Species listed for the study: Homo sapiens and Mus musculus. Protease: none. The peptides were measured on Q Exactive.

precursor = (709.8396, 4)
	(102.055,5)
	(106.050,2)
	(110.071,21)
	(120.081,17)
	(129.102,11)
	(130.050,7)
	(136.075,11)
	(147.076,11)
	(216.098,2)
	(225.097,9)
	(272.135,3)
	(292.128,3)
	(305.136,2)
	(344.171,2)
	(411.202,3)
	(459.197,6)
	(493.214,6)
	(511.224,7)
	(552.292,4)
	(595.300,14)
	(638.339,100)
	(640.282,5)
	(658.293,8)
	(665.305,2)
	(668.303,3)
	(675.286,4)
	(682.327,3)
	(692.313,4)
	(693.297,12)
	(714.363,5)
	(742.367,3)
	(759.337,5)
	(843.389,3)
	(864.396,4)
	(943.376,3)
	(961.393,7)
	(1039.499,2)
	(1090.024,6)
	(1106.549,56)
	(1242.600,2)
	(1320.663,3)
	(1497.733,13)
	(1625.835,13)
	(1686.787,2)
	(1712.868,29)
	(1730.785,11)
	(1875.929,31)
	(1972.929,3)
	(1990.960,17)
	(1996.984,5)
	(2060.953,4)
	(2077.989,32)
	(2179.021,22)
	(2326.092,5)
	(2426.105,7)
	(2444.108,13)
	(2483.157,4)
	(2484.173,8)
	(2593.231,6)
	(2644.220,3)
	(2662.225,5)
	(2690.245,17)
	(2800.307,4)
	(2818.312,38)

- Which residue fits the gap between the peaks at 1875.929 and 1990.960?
  With a residue mass of 115.027, aspartate (D) matches the gap of 115.031.

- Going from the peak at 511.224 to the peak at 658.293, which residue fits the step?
  Subtraction gives 147.069, which matches the residue mass of phenylalanine (F) (147.068).

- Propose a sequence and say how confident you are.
  HSQGTFTSDYSKYLDSRRAQDFVQ
Est. probability: 0.99

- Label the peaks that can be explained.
  110.071 = immonium H; 120.081 = immonium F; 130.050 = y1-NH3; 136.075 = immonium Y; 147.076 = y1; 216.098 = internal-SQ; 225.097 = b2; 493.214 = b5-H2O; 511.224 = b5; 640.282 = b6-H2O; 658.293 = b6; 759.337 = b7; 864.396 = b22^3+; 943.376 = b9-H2O; 961.393 = b9; 1039.499 = y17^2+; 1090.024 = y18^2+; 1242.600 = y21^2+; 1497.733 = y12; 1625.835 = y13; 1712.868 = y14; 1875.929 = y15; 1972.929 = y16-H2O; 1990.960 = y16; 2060.953 = y17-NH3; 2077.989 = y17; 2179.021 = y18; 2326.092 = y19; 2426.105 = b21-H2O; 2444.108 = b21; 2484.173 = y21; 2662.225 = a23; 2690.245 = b23

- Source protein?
  Pro-glucagon (GCG, P01275, Homo sapiens), residues 53 to 76; it is shared, with other genes numbering 1.

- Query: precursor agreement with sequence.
  The deviation from the calculated m/z of 709.8376 is +2.8 ppm.

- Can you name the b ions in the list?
  b2, b5, b6, b7, b9, b21, b22 and b23.

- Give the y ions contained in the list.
  y1, y12, y13, y14, y15, y16, y17, y18, y19 and y21.